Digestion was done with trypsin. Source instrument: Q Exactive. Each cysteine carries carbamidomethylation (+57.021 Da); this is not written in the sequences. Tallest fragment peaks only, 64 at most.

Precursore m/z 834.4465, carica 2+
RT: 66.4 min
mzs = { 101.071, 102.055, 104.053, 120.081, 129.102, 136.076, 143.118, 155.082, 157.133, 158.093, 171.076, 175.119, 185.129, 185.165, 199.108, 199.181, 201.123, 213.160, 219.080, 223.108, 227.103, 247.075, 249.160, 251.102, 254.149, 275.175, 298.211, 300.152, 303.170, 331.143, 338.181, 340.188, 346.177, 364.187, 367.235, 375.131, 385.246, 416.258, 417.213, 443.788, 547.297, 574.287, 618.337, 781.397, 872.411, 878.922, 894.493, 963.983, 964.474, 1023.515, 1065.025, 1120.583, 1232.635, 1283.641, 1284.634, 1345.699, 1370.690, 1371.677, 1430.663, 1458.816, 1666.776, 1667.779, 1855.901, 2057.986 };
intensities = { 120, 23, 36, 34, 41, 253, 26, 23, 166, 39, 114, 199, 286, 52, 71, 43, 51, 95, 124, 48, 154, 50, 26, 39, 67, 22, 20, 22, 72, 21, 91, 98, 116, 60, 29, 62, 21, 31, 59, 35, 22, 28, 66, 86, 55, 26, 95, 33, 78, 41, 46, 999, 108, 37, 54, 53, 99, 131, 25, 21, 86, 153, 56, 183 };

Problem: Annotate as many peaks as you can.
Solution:
175.119 → y1 +R
416.258 → y3 +QI
547.297 → y4 +M
618.337 → y5 +A
781.397 → y6 +Y
894.493 → y7 +I
1023.515 → y8 +E
1120.583 → y9 +P
1283.641 → y10 +Y
1370.690 → y11 +S
185.129 → b2 +IA
298.211 → b3 +I
385.246 → b4 +S
158.093 → y1-NH3
367.235 → b4-H2O
157.133 → a2
199.108 → internal PE-CO
201.123 → internal IS
223.108 → internal SY-CO
227.103 → internal PE
251.102 → internal SY
331.143 → internal AMQ
340.188 → internal PEI
346.177 → internal ISY-H2O
364.187 → internal ISY
574.287 → internal PEIYA
101.071 → imm Q
102.055 → imm E
104.053 → imm M
136.076 → imm Y
1284.634 → y10 13C

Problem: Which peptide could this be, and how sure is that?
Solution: IAISYPEIYAMQIR, confident
Likely co-fragmented peptide: DMQAMAVGLRESVQDEYIEYR/3 at m/z 835.06, with b2 247.075, y2 338.181, b3 375.131, y6 872.411, y15 1855.901, y17 2057.986